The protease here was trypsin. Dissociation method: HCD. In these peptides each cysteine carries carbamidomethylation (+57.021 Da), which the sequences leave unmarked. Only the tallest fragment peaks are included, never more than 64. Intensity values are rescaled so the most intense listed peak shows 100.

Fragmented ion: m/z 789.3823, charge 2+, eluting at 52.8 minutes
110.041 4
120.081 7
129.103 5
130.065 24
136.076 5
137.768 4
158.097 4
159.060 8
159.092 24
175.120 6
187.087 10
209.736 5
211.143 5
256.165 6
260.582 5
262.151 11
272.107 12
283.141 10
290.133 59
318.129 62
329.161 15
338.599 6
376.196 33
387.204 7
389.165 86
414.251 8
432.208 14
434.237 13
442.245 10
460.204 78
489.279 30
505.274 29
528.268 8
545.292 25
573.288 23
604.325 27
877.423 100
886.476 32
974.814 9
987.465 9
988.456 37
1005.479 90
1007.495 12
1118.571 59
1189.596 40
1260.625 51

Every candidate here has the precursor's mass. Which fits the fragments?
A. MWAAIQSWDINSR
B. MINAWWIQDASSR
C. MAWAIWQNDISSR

Best fit: A

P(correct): 0.99
Peak annotations:
159.092 → W immonium
175.120 → y1
256.165 → AAI internal
262.151 → y2
290.133 → a2
318.129 → b2
329.161 → WAA internal
376.196 → y3
389.165 → b3
432.208 → a4
442.245 → WAAI internal
460.204 → b4
489.279 → y4
545.292 → a5
573.288 → b5
877.423 → y7
987.465 → y8-H2O
988.456 → y8-NH3
1005.479 → y8
1118.571 → y9
1189.596 → y10
1260.625 → y11